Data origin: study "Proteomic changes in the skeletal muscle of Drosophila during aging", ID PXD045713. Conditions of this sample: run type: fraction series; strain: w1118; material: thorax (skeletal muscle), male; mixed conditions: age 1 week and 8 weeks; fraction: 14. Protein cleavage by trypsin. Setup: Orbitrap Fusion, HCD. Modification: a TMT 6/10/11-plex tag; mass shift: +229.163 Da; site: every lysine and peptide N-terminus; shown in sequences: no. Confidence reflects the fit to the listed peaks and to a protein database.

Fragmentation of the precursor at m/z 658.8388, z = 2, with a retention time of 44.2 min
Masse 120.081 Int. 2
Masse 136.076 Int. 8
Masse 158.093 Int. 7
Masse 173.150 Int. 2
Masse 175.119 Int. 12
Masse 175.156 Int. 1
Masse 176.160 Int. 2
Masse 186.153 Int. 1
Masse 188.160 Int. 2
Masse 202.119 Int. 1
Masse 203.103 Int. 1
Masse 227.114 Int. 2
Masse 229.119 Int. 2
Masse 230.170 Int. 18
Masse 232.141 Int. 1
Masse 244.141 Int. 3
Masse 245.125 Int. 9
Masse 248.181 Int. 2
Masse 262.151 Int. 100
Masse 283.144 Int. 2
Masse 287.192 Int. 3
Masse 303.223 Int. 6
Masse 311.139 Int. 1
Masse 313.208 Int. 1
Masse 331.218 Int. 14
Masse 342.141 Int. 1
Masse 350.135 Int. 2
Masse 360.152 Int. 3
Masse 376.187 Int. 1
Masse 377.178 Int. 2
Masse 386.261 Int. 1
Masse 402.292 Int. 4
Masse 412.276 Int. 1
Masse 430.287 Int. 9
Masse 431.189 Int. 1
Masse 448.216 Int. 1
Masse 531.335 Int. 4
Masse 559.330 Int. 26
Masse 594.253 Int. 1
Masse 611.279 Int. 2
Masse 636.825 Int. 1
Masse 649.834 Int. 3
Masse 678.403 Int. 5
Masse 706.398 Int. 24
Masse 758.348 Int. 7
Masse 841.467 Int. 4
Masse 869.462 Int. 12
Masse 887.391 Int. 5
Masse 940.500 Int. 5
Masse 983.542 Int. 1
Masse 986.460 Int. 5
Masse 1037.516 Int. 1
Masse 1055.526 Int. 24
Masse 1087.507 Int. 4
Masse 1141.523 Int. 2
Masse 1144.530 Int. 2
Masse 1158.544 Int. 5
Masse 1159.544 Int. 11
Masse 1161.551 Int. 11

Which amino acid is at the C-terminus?
Arginine (R).

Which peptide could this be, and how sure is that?
TVEFYADSR (0.99)

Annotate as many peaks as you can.
  120.081 imm F
  136.076 imm Y
  158.093 y1-NH3
  175.119 y1
  229.119 internal-VE
  230.170 tag ion
  244.141 y2-H2O
  245.125 y2-NH3
  262.151 y2
  283.144 internal-FY-CO
  303.223 a1
  311.139 internal-FY
  331.218 b1
  350.135 internal-YAD
  360.152 y3-NH3
  376.187 internal-VEF
  377.178 y3
  402.292 a2
  412.276 b2-H2O
  430.287 b2
  431.189 y4-NH3
  448.216 y4
  531.335 a3
  559.330 b3
  594.253 y5-NH3
  611.279 y5
  649.834 precursor-H2O++
  678.403 a4
  706.398 b4
  758.348 y6
  841.467 a5
  869.462 b5
  887.391 y7
  940.500 b6
  986.460 y8
  1037.516 b7-H2O
  1055.526 b7

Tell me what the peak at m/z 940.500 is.
For m/z 940.500, the assignment is b6: the first 6 residues (TVEFYA), charge 1+.

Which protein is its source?
Paramyosin, isoform E (Prm, M9NDM6), residues 269 to 277.